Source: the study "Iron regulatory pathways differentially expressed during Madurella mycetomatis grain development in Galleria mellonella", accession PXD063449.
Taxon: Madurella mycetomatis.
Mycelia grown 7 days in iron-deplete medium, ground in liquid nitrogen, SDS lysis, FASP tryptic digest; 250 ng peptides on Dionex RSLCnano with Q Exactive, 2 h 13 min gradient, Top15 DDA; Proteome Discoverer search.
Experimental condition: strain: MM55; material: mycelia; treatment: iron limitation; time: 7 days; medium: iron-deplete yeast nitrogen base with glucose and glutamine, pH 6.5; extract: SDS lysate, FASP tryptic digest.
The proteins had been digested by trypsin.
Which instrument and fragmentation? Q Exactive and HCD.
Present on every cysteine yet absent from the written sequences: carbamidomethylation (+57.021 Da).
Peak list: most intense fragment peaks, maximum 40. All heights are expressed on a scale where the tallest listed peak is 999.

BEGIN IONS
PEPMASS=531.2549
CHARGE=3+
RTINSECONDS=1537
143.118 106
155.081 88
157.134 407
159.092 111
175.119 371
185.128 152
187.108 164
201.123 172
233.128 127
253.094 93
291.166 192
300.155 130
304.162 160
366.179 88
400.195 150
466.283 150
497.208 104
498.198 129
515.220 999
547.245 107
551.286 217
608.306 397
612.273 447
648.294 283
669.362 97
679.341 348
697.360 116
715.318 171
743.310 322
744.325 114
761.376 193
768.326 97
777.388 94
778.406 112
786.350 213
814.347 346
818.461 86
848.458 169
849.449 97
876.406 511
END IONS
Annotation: y3 +GSK (291.166); y5 +PY (551.286); y6 +G (608.306); y7 +A (679.341); y8 +V (778.406); y9 +A (849.449); b3 +RNE (400.195); b4 +D (515.220); b5 +P (612.273); b6 +M (743.310); b7 +A (814.347); y8-NH3 (761.376); b4-H2O (497.208); b4-NH3 (498.198); a6 (715.318); internal GP (155.081)
Rank 1: RNEDPMAVAGPYGSK
Probability correct: 99%
Modified residues: none
Calculated monoisotopic mass: 1590.7460 Da
Matched intensity: 51%
Bonds covered: 9 of 14
Protein match: Eukaryotic translation initiation factor 3 subunit L (MMYC01_207783, A0A175VRR6)
Residues: 174-188
Protein's organism: Madurella mycetomatis
Precursor neutral mass: 1590.743 Da